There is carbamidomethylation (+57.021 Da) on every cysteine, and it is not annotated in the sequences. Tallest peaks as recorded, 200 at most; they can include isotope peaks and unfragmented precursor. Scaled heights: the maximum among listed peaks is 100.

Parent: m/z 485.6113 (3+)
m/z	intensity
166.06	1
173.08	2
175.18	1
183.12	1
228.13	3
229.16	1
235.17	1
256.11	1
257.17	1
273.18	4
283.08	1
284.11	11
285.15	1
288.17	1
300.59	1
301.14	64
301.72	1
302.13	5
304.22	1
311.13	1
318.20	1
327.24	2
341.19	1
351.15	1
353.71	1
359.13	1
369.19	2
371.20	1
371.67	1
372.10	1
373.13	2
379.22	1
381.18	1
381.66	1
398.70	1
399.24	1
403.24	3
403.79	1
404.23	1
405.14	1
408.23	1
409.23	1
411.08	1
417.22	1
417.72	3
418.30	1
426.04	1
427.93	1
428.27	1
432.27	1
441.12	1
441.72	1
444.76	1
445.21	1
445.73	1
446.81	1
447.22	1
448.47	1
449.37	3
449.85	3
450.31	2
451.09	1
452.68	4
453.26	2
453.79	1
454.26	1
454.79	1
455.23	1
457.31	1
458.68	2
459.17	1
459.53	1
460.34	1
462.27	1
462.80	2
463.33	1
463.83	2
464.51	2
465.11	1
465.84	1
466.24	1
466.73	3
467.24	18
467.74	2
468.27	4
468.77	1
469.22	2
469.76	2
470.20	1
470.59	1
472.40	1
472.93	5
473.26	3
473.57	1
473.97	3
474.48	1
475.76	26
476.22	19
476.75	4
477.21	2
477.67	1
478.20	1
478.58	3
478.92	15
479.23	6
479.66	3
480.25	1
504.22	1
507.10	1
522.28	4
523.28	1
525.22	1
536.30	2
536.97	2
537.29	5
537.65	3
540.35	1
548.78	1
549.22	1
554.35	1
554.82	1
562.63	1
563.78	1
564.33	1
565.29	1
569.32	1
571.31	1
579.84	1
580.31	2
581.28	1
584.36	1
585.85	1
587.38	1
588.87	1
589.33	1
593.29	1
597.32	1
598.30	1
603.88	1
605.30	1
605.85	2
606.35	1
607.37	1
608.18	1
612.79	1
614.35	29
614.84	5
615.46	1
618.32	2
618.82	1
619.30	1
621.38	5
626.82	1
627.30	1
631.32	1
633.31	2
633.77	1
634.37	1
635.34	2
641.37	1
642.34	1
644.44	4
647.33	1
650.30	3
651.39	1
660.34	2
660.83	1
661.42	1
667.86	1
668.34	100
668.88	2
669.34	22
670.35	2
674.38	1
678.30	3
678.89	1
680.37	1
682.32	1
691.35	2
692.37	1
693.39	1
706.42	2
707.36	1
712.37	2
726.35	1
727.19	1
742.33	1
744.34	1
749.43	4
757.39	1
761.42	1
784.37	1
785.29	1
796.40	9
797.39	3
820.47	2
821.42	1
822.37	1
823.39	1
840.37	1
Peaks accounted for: 228.13 = b2; 417.72 = b9 2+; 467.24 = b10 2+; 522.28 = y4; 523.28 = y4 M+1; 614.35 = y12 2+; 621.38 = y5; 749.43 = y6
First choice: VKGGGHVAQVYAIR
Reliability: 0.90
Modified residues: none
Chemical formula: C65H107N21O17
Calculated monoisotopic mass: 1453.8154 Da
Mass error: -2.3 ppm
Share of listed intensity explained: 11%
Bond coverage: 4 of 13
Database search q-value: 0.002
Observed mass: 1453.812 Da
Stretches of unproven order: V1-K2, G3-A8, Y11-R14

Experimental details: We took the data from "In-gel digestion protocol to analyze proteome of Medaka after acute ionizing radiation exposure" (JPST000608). Digestion was done with trypsin. Expect fragment mass errors of up to 0.5 m/z.